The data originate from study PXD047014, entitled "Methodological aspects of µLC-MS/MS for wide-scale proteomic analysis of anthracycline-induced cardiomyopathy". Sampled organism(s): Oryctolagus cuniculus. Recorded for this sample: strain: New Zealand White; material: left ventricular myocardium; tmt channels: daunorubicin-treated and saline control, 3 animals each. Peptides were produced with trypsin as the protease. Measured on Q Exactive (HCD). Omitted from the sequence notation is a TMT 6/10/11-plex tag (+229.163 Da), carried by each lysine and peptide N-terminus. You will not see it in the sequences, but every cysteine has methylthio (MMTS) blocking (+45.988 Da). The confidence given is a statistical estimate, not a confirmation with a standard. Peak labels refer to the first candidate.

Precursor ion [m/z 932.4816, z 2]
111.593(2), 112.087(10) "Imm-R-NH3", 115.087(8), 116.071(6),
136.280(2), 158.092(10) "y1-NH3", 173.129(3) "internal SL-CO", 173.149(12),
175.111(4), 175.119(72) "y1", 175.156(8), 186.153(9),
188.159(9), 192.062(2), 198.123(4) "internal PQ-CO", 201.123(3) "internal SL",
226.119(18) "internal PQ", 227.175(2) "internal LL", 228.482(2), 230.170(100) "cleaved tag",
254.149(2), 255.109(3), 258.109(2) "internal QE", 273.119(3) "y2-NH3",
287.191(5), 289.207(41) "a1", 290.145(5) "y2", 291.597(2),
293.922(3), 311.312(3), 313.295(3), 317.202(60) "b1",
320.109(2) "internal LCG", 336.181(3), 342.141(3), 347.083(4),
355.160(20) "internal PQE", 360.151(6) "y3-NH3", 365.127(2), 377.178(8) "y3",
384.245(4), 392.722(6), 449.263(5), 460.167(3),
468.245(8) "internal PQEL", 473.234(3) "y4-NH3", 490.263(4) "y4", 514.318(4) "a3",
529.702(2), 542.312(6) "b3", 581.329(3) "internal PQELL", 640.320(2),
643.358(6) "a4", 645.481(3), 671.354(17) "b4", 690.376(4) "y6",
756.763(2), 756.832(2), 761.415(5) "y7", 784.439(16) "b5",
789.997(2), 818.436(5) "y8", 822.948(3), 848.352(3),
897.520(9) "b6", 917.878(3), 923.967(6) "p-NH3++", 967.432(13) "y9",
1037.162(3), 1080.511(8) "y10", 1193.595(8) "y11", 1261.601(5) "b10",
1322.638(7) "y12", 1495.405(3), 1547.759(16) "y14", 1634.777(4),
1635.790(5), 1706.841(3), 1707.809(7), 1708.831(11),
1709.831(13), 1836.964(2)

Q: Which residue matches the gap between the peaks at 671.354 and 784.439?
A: Difference 113.085, in line with leucine or isoleucine (L/I) (residue mass 113.084).

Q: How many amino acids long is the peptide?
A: Peptide length = 15 residues.

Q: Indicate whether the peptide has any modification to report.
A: No.

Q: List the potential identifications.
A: SPQELLCGASLISDR
Est. probability: 99%
Runners-up: none